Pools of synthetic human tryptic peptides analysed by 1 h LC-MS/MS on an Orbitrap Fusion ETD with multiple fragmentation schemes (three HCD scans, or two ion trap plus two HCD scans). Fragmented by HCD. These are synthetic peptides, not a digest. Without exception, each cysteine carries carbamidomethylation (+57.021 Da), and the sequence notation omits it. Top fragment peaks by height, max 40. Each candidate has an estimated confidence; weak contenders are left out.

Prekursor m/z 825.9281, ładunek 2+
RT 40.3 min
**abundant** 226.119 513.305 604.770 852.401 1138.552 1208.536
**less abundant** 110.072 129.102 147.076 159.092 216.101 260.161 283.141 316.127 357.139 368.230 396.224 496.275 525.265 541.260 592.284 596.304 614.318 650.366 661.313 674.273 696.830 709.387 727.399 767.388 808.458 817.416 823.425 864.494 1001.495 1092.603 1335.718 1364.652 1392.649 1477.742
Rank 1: WEDKDITLHPQGLV
Conf.: 0.99
Elemental formula: C75H115N19O23 | Error: +0.2 ppm | Residues whose order the peaks leave open: W1-E2, D3-K4, T7-L8, P10-L13
Assignments: Imm-H = 110.072 | Imm-W = 159.092 | internal-PQG = 283.141 | b2 = 316.127 | internal-PQGL = 396.224 | y5-NH3 = 496.275 | y5 = 513.305 | y6 = 650.366 | b5 = 674.273 | b13++ = 767.388 | parent-NH3++ = 817.416 | y8 = 864.494 | b8 = 1001.495 | y10 = 1092.603 | b9 = 1138.552 | y12 = 1335.718